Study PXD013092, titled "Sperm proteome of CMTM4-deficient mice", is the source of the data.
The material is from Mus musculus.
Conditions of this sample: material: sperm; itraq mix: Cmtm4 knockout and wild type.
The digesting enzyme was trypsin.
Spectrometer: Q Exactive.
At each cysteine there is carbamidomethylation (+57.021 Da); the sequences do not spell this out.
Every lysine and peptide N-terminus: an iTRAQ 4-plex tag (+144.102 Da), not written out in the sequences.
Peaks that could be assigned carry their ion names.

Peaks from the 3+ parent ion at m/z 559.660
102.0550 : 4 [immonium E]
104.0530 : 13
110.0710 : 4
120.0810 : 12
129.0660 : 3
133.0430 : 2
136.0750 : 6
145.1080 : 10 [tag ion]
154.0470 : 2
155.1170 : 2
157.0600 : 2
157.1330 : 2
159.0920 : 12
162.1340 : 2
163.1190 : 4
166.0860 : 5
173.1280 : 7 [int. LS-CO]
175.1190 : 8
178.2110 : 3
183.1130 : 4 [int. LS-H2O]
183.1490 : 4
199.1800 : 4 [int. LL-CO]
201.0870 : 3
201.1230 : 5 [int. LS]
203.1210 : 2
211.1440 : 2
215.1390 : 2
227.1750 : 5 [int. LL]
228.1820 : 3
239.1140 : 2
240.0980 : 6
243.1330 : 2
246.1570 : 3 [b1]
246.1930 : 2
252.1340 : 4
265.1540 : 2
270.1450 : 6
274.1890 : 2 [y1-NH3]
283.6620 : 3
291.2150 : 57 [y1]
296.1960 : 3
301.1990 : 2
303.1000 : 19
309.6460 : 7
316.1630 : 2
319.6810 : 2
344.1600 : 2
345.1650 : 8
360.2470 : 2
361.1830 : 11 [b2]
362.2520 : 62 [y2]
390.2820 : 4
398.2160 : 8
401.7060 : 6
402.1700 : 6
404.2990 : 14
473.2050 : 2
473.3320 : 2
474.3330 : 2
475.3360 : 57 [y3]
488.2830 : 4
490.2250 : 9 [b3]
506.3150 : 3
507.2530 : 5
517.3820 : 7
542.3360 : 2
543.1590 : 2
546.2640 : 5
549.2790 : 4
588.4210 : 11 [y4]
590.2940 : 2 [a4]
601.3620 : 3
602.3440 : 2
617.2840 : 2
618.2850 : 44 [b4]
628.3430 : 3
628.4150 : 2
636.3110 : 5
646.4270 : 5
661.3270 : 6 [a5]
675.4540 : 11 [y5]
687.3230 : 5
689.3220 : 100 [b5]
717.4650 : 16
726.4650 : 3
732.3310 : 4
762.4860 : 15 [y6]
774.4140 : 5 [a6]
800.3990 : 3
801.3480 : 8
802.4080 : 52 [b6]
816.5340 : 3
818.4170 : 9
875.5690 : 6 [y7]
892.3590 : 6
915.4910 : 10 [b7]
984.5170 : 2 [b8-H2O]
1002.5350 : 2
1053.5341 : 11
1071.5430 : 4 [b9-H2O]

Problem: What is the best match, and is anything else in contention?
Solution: TDEQALLSSILAK (very strong)

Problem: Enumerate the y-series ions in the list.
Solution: y1, y2, y3, y4, y5, y6 and y7.

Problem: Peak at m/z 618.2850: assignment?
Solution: The m/z 618.2850 peak is b4, meaning the first 4 residues (TDEQ), charge 1+.